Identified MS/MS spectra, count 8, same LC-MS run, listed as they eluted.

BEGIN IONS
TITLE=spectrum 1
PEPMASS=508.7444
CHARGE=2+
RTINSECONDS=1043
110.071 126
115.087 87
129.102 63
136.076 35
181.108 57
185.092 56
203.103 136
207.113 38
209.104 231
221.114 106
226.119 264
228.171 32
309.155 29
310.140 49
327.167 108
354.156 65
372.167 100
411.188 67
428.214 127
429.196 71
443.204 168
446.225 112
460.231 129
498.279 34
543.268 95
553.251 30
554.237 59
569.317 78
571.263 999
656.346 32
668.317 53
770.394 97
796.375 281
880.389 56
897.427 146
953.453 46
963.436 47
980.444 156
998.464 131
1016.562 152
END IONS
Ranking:
* HAYAQPQTT, probability 99%
Precursor error: +1.9 ppm
Matched intensity: 73%
Fragment assignments: 110.071 = Imm-H, 136.076 = Imm-Y, 181.108 = a2, 203.103 = y2-18, 209.104 = b2, 221.114 = y2, 226.119 = int(QP), 309.155 = int(PQT-18), 327.167 = int(PQT), 354.156 = b3-18, 372.167 = b3, 428.214 = y4-18, 429.196 = y4-17, 443.204 = b4, 446.225 = y4, 543.268 = a5, 553.251 = b5-18, 554.237 = b5-17, 571.263 = b5, 668.317 = b6, 796.375 = b7, 880.389 = b8-17, 897.427 = b8

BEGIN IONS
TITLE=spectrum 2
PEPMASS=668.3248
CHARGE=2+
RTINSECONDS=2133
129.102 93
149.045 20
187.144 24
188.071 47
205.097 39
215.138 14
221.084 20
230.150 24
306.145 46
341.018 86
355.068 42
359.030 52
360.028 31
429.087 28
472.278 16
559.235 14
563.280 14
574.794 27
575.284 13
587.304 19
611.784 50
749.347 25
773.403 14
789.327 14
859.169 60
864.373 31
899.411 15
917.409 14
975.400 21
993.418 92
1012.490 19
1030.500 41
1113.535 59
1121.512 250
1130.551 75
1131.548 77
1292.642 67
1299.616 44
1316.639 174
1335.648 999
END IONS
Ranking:
* LTKEDGEKETW, probability 99%
Precursor error: -0.3 ppm
Matched intensity: 65%
Fragment assignments: 187.144 = a2, 205.097 = y1, 215.138 = b2, 306.145 = y2, 472.278 = b4, 563.280 = y4, 587.304 = b5, 611.784 = y10(2+), 749.347 = y6, 864.373 = y7, 975.400 = y8-18, 993.418 = y8, 1012.490 = b9-18, 1030.500 = b9, 1113.535 = b10-18, 1121.512 = y9, 1131.548 = b10, 1335.648 = p

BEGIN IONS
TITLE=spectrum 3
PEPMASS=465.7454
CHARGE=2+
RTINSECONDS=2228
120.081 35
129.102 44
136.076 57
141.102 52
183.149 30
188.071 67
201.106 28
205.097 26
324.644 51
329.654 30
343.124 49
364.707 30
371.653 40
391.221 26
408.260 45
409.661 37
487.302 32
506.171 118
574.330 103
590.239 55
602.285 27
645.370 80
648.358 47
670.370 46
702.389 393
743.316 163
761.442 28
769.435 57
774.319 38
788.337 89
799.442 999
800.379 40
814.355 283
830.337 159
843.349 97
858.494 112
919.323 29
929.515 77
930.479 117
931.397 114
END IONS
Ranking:
* MPGASLQRA, probability 99%
Precursor error: +1.0 ppm
Matched intensity: 45%
Fragment assignments: 201.106 = a2, 391.221 = y8-18(2+), 487.302 = y4, 574.330 = y5, 645.370 = y6, 702.389 = y7, 799.442 = y8, 930.479 = p

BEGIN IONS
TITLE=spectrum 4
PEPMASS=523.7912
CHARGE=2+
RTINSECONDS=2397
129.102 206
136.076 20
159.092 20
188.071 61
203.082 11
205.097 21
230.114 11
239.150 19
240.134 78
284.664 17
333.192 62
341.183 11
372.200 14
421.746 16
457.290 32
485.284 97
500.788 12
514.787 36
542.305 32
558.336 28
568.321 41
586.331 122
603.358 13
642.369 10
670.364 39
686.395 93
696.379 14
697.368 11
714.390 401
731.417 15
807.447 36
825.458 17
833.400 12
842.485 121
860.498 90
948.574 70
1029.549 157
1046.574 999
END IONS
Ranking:
* RASGLTQKW, probability 99%
Precursor error: +0.9 ppm
Matched intensity: 71%
Fragment assignments: 159.092 = Imm-W, 205.097 = y1, 284.664 = b6-18(2+), 333.192 = y2, 372.200 = b4, 421.746 = b8(2+), 457.290 = a5, 485.284 = b5, 514.787 = p-18(2+), 558.336 = a6, 568.321 = b6-18, 586.331 = b6, 686.395 = a7, 696.379 = b7-18, 697.368 = b7-17, 714.390 = b7, 825.458 = b8-17, 842.485 = b8, 1046.574 = p

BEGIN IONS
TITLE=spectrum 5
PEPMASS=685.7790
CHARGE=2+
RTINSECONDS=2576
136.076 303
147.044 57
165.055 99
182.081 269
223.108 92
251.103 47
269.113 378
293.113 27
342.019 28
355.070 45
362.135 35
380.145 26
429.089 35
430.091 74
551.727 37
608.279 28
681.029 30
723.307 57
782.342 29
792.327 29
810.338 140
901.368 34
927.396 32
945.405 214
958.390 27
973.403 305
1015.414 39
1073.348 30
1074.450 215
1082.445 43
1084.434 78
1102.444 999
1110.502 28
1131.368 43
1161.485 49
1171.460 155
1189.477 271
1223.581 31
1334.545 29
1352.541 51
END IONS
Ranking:
* SGGSYRDSYESY, probability 99%
Precursor error: +0.9 ppm
Matched intensity: 82%
Fragment assignments: 136.076 = Imm-Y, 182.081 = y1, 251.103 = y2-18, 269.113 = y2, 293.113 = int(YE), 380.145 = y3-18, 551.727 = b10(2+), 608.279 = b6, 723.307 = b7, 782.342 = a8, 792.327 = b8-18, 810.338 = b8, 901.368 = y7-18, 945.405 = a9, 973.403 = b9, 1074.450 = a10, 1082.445 = y8, 1084.434 = b10-18, 1102.444 = b10, 1161.485 = a11, 1171.460 = b11-18, 1189.477 = b11

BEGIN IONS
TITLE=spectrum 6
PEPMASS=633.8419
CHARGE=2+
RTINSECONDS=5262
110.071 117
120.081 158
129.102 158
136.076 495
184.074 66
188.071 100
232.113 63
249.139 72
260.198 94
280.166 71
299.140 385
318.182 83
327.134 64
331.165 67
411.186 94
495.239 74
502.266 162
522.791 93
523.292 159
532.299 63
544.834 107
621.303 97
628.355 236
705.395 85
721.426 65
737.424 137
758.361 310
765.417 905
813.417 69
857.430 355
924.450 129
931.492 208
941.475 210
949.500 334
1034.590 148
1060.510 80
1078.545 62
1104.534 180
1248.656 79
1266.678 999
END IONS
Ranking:
* RSVWVHPSLW, probability 90%
Precursor error: +1.8 ppm
Matched intensity: 44%
Fragment assignments: 110.071 = Imm-H, 318.182 = y2, 502.266 = y4, 522.791 = b9-18(2+), 628.355 = b5, 737.424 = a6, 765.417 = b6, 931.492 = b8-18, 949.500 = b8, 1266.678 = p

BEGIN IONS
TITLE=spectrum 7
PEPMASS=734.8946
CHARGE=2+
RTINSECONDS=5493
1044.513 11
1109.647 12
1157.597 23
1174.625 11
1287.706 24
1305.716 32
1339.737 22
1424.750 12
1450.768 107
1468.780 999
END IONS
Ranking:
* ETERFRELLLY, probability 90%
Precursor error: +1.7 ppm
Matched intensity: 88%
Fragment assignments: 1044.513 = b8-17, 1109.647 = y8, 1157.597 = b9-17, 1174.625 = b9, 1287.706 = b10, 1339.737 = y10, 1468.780 = p

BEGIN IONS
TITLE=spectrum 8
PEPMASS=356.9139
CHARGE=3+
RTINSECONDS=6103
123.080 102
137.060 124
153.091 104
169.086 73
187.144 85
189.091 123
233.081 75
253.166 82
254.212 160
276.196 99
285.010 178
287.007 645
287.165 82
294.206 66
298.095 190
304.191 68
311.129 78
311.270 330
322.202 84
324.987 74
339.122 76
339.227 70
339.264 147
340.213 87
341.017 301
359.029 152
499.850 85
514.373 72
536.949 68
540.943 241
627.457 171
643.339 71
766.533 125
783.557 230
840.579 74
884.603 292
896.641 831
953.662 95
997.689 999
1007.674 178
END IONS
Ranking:
* ATLRLLRLL, probability 99%
Precursor error: +1.8 ppm
Matched intensity: 34%
Fragment assignments: 514.373 = y4, 627.457 = y5, 766.533 = y6-17, 783.557 = y6, 896.641 = y7, 997.689 = y8

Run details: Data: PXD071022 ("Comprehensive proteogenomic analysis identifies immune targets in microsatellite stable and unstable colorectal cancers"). The origin of the sample is Homo sapiens. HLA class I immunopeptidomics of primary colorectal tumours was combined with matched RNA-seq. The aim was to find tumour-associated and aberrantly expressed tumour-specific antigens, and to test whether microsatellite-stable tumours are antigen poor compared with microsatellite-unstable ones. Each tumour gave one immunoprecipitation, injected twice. Recorded for this sample: material: primary tumor tissue (colon); clinical group: colorectal adenocarcinoma; extract: HLA class I peptides (W6/32 immunoprecipitation). The peptides were not produced by a protease digestion step. The instrument used was Orbitrap Ascend.